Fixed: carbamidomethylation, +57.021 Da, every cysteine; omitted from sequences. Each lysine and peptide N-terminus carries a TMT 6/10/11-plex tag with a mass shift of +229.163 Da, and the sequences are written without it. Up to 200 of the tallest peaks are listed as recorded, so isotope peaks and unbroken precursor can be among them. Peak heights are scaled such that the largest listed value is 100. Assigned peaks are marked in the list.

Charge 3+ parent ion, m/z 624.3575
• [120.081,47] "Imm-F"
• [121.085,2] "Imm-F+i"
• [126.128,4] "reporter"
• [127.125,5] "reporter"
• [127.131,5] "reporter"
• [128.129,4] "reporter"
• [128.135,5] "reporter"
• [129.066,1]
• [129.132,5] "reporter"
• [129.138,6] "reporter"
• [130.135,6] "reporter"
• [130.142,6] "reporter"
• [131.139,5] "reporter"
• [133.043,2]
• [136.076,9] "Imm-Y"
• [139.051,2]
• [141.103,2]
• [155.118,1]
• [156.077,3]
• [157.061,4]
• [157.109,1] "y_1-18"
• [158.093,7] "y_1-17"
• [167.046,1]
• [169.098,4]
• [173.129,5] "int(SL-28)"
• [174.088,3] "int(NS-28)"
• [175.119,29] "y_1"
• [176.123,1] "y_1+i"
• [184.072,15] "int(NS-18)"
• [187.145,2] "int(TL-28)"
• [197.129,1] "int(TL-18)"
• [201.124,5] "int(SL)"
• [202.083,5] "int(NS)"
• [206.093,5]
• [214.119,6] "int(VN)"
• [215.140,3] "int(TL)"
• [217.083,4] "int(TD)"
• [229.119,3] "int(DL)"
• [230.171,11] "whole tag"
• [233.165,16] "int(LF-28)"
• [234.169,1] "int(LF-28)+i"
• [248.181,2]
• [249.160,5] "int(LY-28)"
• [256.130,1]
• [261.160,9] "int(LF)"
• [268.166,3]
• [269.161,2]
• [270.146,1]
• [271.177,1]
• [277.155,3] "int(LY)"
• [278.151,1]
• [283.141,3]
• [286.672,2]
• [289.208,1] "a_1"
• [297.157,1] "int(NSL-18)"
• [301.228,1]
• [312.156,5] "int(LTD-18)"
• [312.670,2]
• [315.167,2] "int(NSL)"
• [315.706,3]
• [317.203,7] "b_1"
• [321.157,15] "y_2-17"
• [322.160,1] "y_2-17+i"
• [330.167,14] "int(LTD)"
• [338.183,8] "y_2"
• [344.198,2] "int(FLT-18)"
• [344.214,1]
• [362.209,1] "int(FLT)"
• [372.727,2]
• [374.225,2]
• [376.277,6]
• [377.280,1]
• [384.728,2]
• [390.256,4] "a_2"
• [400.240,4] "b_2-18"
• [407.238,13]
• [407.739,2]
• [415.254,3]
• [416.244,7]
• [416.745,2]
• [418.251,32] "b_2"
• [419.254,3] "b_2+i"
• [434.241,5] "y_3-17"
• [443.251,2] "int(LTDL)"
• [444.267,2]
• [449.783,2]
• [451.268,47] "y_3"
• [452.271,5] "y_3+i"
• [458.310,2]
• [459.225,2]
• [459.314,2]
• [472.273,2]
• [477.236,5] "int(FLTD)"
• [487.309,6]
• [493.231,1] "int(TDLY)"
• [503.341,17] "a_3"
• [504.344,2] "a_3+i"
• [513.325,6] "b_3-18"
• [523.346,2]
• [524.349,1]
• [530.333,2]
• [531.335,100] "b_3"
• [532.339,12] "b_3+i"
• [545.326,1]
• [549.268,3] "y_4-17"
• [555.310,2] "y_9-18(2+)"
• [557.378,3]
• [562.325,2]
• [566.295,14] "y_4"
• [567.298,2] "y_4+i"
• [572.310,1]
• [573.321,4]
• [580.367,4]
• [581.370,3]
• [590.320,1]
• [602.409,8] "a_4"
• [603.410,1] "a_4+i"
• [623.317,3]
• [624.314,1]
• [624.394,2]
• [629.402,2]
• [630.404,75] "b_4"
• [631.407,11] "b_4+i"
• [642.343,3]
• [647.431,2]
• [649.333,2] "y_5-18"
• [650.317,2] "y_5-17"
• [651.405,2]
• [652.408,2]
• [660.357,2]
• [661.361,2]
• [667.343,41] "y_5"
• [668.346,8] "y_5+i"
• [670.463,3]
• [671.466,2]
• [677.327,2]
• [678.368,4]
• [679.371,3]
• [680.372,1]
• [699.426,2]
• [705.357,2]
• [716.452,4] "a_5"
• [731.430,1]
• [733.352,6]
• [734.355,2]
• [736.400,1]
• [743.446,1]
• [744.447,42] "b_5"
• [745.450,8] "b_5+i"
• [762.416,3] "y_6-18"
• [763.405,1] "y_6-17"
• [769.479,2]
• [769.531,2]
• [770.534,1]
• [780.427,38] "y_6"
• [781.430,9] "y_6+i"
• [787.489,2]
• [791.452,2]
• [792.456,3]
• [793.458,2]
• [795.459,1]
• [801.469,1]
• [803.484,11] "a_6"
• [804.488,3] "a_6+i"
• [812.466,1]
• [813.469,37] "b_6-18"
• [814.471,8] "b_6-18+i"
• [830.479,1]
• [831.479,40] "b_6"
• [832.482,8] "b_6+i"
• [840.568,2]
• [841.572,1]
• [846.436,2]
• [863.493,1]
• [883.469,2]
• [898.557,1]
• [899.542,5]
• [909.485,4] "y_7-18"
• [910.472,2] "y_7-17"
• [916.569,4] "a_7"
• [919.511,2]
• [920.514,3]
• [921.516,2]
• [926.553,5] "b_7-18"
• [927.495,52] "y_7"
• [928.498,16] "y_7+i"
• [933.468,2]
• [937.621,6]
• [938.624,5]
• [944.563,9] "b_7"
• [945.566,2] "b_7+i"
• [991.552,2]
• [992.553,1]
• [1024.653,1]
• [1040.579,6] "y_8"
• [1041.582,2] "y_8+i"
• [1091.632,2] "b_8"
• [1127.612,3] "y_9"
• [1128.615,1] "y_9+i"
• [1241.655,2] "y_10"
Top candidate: STLVNSLFLTDLYR - 99%
Modifications: only the fixed ones
Formula: C83[13C]4H140N19[15N]O25
Monoisotopic mass: 1870.0403 Da
Share of listed intensity explained: 81%
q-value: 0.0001
Protein: Septin-4 (Septin4, P28661)
Protein positions: 158-171
Protein's organism: Mus musculus
Residues the ladder does not order: none
Likely interfering peptide: VDFSLAGALNAGFK, 3+, precursor 623.36. Ions: y_1 (376.277); b_2 (444.267); y_2 (523.346); y_3 (580.367); y_4 (651.405); b_4 (678.368); b_5 (791.452); b_7 (919.511)

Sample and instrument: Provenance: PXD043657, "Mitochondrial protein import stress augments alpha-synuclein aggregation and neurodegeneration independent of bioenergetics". The sample was obtained from Mus musculus. Recorded for this sample: material: spinal cord, Triton X-100 insoluble fraction; extract: 0.5% Triton X-100 insoluble fraction. Protease: trypsin. Run on Orbitrap Fusion Lumos.